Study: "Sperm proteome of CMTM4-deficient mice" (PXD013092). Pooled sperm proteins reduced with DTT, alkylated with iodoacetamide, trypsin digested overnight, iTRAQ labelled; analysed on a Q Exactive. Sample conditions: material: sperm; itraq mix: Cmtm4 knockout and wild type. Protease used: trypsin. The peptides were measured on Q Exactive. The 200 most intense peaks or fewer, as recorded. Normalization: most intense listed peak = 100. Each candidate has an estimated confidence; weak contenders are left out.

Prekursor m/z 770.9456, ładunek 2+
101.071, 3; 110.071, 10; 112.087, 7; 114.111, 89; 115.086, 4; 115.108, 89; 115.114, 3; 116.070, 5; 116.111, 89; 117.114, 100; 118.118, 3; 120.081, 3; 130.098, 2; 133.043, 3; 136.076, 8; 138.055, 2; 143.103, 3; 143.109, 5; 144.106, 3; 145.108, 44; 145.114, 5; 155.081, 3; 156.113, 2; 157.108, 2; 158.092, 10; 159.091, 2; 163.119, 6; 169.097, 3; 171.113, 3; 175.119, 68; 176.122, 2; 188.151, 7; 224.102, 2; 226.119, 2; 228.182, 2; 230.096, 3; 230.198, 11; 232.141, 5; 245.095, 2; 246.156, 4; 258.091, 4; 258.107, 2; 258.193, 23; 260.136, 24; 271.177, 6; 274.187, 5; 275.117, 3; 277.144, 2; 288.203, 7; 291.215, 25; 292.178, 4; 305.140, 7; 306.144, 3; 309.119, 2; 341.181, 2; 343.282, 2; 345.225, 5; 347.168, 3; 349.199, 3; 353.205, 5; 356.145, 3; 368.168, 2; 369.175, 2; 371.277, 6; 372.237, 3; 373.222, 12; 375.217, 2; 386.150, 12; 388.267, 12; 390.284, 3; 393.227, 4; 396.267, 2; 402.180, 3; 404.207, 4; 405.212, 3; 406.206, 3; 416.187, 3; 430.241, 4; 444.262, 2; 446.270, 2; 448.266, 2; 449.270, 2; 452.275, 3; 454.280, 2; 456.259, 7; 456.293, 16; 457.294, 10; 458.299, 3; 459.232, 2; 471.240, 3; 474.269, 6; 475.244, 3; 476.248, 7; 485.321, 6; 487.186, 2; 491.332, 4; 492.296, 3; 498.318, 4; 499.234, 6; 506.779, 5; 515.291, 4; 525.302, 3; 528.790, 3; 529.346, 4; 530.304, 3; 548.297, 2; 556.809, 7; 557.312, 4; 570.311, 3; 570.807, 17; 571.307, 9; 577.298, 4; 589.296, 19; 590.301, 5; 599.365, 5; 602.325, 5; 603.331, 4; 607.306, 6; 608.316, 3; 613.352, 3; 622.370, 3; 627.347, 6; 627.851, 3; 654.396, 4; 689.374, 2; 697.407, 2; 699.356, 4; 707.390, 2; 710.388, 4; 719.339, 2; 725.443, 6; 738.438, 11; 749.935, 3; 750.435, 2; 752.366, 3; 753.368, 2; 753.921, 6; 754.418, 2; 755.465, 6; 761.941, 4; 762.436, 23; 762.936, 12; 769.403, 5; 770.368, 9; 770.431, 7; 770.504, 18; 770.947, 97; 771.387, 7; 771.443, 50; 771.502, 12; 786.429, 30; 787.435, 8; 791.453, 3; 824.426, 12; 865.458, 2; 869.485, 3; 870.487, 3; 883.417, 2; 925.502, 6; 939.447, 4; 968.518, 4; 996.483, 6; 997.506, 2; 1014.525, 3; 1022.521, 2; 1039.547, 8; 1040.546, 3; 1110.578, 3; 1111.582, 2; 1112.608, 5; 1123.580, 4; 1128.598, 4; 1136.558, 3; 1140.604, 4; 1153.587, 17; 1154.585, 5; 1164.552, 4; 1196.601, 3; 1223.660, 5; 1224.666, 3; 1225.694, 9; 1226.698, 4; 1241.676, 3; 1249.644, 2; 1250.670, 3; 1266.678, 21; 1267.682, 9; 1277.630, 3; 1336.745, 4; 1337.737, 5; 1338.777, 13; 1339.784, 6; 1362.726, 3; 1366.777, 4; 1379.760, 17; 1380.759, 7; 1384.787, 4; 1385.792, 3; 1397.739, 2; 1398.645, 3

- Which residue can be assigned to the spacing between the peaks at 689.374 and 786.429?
  Observed 97.055, residue mass 97.053, matched to proline (P).

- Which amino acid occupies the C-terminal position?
  Arginine, written R.

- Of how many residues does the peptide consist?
  It contains 11 residues.

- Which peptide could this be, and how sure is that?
  1. [+144.1021]-IINNRPC[+57.0215]QILR [0.99]

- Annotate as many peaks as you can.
  101.071 = imm(Q), 112.087 = imm(R-NH3), 114.111 = reporter, 115.108 = reporter, 115.114 = reporter, 116.111 = reporter, 117.114 = reporter, 118.118 = reporter M+1, 133.043 = imm(C(cam)), 145.108 = whole tag, 157.108 = y1-H2O, 158.092 = y1-NH3, 175.119 = y1, 176.122 = y1 M+1, 230.198 = a1, 258.193 = b1, 271.177 = y2-NH3, 288.203 = y2, 343.282 = a2, 371.277 = b2, 386.150 = int PC[+57.0215]Q, 402.180 = int C[+57.0215]QI, 485.321 = b3, 499.234 = int PC[+57.0215]QI, 506.779 = b7++, 528.790 = y8++, 529.346 = y4, 570.807 = b8++, 571.307 = b8++ M+1, 577.298 = y9-NH3++, 599.365 = b4, 627.347 = b9++, 627.851 = b9++ M+1, 689.374 = y5, 738.438 = b5-NH3, 755.465 = b5, 761.941 = parent-H2O++, 762.436 = parent-NH3++, 762.936 = parent-NH3++ M+1, 770.947 = parent++, 771.443 = parent++ M+1, 786.429 = y6, 787.435 = y6 M+1, 925.502 = y7-NH3, 1039.547 = y8-NH3, 1040.546 = y8-NH3 M+1, 1112.608 = a8, 1123.580 = b8-NH3, 1140.604 = b8, 1153.587 = y9-NH3, 1154.585 = y9-NH3 M+1, 1266.678 = y10-NH3, 1267.682 = y10-NH3 M+1, 1338.777 = a10, 1339.784 = a10 M+1, 1366.777 = b10

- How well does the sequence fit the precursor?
  The theoretical m/z is 770.9468, which gives an error of -1.5 ppm.

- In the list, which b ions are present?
  b1, b2, b3, b4, b5, b7, b8, b9 and b10.

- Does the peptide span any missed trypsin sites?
  None were missed.